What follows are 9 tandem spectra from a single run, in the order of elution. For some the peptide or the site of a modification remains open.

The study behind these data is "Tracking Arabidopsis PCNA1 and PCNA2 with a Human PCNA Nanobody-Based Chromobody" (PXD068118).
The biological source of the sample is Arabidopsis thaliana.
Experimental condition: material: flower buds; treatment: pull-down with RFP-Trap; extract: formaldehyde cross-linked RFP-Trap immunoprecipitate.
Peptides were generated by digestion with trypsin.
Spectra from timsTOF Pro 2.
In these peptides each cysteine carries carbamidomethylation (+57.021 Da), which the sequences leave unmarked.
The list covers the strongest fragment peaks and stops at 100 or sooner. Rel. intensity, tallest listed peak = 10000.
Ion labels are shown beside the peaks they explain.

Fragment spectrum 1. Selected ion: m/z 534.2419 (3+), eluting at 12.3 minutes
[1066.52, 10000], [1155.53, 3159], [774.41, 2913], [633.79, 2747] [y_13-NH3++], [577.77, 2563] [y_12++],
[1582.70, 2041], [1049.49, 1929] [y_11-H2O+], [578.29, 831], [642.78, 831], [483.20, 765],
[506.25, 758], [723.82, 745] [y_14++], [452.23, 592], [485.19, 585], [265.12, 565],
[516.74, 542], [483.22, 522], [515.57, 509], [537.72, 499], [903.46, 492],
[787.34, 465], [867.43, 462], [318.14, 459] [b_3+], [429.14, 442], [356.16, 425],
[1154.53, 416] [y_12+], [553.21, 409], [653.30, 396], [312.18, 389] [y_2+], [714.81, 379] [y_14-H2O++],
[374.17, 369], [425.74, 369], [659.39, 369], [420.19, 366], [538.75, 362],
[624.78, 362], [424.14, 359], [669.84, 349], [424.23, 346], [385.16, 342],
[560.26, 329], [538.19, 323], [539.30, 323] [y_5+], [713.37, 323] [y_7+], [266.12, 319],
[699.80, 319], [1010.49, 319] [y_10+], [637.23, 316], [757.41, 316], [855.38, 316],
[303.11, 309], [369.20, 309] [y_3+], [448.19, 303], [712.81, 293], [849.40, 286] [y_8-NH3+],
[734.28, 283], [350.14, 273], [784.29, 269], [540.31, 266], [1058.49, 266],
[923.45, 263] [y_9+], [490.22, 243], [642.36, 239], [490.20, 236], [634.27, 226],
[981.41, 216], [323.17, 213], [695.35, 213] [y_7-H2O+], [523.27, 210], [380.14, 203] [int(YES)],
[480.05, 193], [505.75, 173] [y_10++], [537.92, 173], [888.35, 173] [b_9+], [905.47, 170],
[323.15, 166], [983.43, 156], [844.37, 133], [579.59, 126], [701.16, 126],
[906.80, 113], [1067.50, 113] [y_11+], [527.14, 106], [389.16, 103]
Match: GPYESGSGH[Oxidation]SSGLGHR
Est. probability: 75%
Also possible: none in contention

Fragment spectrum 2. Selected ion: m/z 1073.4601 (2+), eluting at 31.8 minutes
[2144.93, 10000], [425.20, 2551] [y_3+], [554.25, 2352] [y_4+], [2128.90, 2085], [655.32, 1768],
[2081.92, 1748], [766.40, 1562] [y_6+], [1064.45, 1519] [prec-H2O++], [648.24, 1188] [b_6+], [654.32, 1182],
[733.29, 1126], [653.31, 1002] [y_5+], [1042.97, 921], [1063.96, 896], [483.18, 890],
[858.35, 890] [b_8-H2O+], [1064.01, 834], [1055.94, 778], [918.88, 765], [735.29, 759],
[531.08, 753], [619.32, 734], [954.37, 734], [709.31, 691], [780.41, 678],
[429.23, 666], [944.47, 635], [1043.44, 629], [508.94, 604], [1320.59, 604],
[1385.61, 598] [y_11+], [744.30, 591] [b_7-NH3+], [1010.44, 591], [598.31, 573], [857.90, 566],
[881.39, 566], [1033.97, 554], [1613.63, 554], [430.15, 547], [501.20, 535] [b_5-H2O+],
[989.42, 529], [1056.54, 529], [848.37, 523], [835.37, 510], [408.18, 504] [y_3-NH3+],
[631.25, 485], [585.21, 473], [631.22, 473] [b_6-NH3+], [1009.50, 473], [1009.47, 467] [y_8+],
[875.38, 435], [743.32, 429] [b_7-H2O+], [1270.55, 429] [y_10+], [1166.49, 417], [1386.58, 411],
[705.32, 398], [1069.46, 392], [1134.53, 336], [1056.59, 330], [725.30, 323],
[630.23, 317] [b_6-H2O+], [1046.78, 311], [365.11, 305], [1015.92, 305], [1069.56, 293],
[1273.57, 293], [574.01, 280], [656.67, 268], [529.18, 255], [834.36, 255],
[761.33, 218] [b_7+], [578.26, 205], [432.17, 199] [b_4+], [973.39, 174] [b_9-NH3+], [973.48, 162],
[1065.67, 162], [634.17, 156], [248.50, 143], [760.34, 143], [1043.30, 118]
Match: TSQN[Deamidated]SELN[Deamidated]NM[Oxidation]QDLVEDYK
Est. probability: 45%
Also possible: TSQ[Deamidated]NSELN[Deamidated]NM[Oxidation]QDLVEDYK, 20%; TSQN[Deamidated]SELNN[Deamidated]M[Oxidation]QDLVEDYK, 15%; TSQ[Deamidated]NSELNN[Deamidated]M[Oxidation]QDLVEDYK, 5%

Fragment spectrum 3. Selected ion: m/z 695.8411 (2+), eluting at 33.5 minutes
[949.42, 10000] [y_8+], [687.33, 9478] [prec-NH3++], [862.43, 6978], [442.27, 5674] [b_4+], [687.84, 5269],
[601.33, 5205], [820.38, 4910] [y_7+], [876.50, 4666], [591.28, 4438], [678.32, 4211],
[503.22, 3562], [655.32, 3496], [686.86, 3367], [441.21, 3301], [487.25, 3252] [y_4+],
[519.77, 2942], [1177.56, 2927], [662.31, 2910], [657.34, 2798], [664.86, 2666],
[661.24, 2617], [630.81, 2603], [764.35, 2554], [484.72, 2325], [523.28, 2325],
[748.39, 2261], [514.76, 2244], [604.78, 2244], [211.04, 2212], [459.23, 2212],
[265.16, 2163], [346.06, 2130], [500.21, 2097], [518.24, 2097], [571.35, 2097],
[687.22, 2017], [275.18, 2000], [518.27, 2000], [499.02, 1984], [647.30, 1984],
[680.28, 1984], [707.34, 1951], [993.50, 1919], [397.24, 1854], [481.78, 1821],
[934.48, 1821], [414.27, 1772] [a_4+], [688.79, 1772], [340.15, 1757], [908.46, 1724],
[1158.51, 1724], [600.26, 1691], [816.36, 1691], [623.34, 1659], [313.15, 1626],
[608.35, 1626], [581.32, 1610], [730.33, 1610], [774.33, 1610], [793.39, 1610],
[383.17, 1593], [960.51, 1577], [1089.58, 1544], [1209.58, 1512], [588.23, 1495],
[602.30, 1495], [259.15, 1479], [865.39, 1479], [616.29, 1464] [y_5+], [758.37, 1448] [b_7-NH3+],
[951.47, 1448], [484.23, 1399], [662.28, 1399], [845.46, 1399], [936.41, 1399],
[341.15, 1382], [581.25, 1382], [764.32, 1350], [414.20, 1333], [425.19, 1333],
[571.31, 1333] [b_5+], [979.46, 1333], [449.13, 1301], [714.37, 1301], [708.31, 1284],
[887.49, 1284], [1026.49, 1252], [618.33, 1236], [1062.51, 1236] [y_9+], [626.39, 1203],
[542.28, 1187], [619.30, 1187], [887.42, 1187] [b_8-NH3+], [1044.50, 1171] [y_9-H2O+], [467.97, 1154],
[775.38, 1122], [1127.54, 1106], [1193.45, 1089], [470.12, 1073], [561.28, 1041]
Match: LTNIEGFEPN[Deamidated]QK
Est. probability: 70%
Also possible: LTNIEGFEPNQ[Deamidated]K, 25%

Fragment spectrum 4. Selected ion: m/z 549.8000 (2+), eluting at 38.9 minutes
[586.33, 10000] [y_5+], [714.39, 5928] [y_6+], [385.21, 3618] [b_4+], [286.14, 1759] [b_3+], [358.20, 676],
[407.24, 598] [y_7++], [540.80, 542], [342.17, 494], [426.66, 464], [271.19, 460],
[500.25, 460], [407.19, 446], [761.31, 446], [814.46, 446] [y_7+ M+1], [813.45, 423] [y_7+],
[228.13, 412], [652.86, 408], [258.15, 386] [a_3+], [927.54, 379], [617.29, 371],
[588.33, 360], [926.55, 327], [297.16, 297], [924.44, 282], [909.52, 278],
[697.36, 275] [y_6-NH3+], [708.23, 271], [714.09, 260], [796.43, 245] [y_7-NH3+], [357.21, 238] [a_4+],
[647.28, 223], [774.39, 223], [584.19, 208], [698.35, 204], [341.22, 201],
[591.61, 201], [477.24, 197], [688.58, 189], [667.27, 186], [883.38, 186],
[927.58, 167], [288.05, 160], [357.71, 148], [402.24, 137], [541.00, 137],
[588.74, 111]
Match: GLDVQDPARK
Est. probability: 35%
Also possible: none in contention

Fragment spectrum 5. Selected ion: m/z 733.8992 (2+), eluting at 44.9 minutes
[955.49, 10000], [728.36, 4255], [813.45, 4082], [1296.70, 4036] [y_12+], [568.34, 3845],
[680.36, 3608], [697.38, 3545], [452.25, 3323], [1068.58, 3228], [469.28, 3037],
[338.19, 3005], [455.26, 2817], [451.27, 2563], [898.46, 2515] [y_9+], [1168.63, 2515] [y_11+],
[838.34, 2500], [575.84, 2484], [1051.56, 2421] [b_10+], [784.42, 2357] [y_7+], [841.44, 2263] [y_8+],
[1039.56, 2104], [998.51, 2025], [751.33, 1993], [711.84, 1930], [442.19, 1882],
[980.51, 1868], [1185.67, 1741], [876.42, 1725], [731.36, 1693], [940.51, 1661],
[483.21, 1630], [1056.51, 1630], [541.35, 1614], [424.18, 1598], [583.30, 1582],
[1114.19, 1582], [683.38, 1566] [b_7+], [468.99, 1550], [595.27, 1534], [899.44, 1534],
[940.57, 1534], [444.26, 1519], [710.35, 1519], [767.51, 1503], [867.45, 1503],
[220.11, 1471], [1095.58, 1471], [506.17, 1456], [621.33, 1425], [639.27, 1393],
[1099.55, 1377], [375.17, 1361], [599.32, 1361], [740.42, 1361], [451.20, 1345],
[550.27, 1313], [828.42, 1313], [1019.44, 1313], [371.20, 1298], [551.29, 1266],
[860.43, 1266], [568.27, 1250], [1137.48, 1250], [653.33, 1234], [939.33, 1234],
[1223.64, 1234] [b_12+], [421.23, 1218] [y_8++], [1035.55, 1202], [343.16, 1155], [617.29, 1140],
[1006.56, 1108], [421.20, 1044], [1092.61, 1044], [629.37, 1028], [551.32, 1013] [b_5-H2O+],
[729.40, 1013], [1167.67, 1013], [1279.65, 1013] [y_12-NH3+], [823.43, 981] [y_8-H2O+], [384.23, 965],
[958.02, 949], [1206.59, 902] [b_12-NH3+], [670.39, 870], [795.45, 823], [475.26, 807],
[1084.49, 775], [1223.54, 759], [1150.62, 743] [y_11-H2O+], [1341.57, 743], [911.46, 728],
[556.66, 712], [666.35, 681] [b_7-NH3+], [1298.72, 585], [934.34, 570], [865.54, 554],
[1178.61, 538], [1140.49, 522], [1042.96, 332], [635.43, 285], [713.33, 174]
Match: AVQR[Deamidated]LGGPDRATPK
Est. probability: 15%
Also possible: AVQ[Deamidated]RLGGPDRATPK, 15%

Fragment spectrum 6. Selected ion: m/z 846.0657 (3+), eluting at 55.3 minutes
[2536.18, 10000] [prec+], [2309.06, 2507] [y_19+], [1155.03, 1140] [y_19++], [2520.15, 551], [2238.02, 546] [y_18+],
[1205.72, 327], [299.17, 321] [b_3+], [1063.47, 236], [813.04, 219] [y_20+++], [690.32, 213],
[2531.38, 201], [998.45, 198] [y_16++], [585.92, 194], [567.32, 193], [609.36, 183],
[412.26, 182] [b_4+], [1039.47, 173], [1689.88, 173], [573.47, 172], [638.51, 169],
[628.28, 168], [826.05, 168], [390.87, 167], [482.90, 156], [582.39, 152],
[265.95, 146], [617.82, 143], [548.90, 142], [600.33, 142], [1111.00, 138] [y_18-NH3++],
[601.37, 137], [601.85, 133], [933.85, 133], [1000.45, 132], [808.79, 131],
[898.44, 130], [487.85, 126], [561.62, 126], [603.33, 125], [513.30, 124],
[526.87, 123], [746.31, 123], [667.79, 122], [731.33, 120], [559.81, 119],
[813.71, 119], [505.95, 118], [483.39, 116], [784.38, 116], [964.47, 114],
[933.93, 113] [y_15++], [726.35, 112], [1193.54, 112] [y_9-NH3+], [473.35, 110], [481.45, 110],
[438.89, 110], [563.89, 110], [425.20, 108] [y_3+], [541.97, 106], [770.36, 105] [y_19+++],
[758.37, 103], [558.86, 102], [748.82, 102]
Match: VQALEEANNDLENKIQ[Deamidated]DWYDK
Est. probability: 25%
Also possible: VQALEEANN[Deamidated]DLENKIQDWYDK, 20%; VQALEEAN[Deamidated]NDLENKIQDWYDK, 20%; VQALEEANNDLEN[Deamidated]KIQDWYDK, 20%

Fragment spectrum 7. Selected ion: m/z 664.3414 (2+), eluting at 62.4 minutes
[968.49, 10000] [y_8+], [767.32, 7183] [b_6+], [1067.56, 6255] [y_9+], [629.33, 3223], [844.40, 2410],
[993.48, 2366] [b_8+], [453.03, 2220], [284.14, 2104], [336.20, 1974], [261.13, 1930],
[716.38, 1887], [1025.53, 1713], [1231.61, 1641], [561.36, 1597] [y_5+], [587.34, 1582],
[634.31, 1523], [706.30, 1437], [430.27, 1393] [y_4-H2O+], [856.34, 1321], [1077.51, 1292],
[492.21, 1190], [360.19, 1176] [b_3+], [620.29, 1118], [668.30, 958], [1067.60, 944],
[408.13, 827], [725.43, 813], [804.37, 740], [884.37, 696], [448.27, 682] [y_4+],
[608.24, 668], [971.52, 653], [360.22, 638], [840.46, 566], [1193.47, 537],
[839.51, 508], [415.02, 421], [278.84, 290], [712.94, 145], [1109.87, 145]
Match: [Delta:H(2)C(2)]-AYVEDYLITSK
Est. probability: 90%
Also possible: none in contention
Modifications: an acetaldehyde adduct on the N-terminus | Theoretical neutral mass: 1326.6707 Da | Cleavages seen: 5 of 10 | Residues the ladder does not order: A1-Y2, E4-Y6, T9-K11

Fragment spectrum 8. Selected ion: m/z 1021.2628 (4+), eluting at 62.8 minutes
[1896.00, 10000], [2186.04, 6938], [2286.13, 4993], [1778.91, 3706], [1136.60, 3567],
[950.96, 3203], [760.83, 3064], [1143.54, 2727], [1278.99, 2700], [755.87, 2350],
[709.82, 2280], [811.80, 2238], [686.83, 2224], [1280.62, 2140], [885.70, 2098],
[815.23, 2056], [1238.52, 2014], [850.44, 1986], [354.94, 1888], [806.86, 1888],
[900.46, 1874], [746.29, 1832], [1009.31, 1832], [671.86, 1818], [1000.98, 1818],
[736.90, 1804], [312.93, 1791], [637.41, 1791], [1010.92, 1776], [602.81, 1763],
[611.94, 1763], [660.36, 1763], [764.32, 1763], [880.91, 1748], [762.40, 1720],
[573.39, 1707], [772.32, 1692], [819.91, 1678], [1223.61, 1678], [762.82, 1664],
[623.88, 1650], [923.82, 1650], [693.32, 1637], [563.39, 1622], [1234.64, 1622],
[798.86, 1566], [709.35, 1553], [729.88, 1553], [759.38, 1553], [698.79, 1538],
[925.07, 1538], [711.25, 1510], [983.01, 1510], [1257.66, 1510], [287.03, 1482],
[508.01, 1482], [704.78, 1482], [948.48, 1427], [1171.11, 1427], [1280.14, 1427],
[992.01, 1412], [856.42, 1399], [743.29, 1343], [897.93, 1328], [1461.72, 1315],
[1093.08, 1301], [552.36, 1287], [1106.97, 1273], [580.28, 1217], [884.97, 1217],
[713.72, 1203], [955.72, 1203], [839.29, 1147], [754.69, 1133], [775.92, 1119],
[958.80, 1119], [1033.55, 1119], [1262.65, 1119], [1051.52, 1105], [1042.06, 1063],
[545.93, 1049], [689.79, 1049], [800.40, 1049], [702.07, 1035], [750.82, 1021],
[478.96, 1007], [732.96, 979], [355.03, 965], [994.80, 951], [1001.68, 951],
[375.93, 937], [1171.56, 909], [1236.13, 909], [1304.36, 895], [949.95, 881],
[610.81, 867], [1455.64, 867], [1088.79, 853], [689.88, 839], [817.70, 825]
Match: no confident match

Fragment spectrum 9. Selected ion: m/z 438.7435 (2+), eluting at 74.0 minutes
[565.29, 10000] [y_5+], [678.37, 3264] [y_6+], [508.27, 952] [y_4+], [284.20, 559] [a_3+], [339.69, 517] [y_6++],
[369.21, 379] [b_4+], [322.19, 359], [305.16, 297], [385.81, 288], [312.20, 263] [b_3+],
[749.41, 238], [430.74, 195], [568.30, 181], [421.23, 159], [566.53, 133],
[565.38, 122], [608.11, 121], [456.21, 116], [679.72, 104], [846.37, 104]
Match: PTIGVDFK
Est. probability: 35%
Also possible: none in contention